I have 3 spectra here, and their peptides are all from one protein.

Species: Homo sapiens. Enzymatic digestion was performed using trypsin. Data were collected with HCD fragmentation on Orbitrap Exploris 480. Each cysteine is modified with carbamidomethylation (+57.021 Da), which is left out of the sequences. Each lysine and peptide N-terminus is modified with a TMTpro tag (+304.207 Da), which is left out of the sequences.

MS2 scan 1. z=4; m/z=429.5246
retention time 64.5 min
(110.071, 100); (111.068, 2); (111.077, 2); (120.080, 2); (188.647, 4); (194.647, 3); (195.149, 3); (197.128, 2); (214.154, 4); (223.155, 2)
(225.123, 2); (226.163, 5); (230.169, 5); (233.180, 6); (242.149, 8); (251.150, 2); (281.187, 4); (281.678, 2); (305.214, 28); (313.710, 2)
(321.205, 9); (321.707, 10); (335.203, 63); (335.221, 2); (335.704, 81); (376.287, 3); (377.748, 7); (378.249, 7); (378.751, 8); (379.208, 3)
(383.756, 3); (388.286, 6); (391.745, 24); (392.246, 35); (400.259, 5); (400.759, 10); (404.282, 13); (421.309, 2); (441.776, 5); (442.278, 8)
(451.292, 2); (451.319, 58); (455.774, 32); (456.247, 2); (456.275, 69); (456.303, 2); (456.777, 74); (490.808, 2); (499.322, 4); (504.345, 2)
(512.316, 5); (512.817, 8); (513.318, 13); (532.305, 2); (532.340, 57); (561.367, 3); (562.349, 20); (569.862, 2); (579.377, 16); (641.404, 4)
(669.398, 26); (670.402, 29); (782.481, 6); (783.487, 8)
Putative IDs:
* VQHIQLLQK | 99%
Ion assignments:
451.319,y1
226.163,y1^2+
579.377,y2
404.282,b1
532.340,b2
669.398,b3
335.203,b3^2+
782.481,b4
391.745,b4^2+
455.774,b5^2+
512.316,b6^2+
561.367,y2-18
562.349,y2-17
281.678,y2-17^2+
376.287,a1
504.345,a2
641.404,a3
214.154,int. IQ-28
223.155,int. HI-28
242.149,int. IQ
251.150,int. HI
379.208,int. QHI
110.071,immonium H
305.214,intact tag

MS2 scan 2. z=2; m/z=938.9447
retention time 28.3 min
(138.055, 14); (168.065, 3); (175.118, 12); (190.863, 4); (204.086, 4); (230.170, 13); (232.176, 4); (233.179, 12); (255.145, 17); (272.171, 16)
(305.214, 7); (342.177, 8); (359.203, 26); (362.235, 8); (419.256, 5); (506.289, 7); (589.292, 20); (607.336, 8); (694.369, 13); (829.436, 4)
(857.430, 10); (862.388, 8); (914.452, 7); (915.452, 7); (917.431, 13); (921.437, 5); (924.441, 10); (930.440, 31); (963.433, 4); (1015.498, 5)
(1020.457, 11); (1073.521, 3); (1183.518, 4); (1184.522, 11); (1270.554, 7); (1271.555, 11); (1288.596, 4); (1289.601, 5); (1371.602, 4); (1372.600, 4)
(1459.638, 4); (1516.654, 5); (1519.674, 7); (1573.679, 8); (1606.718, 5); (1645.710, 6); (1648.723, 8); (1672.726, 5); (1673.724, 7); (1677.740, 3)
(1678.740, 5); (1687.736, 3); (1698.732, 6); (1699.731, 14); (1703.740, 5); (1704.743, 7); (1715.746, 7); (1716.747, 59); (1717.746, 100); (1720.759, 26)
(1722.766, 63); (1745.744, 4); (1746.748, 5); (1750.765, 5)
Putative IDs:
* GGSTSYGTGSETESPR | 99%
Ion assignments:
175.118,y1
272.171,y2
359.203,y3
589.292,y5
862.388,y8
963.433,y9
1020.457,y10
1183.518,y11
1270.554,y12
1371.602,y13
362.235,b1
419.256,b2
506.289,b3
607.336,b4
694.369,b5
857.430,b6
914.452,b7
1015.498,b8
1288.596,b11
255.145,y2-17
342.177,y3-17
829.436,a6
305.214,intact tag
915.452,b7 isotope
1289.601,b11 isotope
1372.600,y13 isotope

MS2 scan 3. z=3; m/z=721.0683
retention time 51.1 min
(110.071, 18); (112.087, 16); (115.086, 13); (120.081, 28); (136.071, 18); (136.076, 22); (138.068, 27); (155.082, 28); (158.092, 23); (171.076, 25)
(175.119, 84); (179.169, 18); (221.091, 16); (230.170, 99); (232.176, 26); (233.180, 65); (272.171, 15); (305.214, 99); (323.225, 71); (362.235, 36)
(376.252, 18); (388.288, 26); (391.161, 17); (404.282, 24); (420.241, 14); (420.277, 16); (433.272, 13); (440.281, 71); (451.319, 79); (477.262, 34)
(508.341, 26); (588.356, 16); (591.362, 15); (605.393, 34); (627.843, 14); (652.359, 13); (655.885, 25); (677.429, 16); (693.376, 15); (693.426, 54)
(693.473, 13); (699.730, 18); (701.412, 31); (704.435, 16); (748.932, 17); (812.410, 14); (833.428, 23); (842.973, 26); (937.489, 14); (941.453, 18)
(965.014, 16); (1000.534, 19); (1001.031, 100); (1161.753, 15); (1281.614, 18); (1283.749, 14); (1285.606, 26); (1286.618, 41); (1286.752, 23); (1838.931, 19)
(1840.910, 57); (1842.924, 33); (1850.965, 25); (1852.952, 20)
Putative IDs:
* GDSTFESKSYK | 99%
Ion assignments:
451.319,y1
701.412,y3
748.932,y7^2+
842.973,y9^2+
362.235,b1
477.262,b2
812.410,b5
941.453,b6
120.081,immonium F
136.076,immonium Y
305.214,intact tag

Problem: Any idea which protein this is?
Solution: Fibrinogen alpha chain (FGA, P02671).

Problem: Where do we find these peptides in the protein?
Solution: VQHIQLLQK (149-157), GGSTSYGTGSETESPR (272-287), GDSTFESKSYK (592-602).

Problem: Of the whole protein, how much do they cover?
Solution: Coverage: 36 of 866 residues, 4%.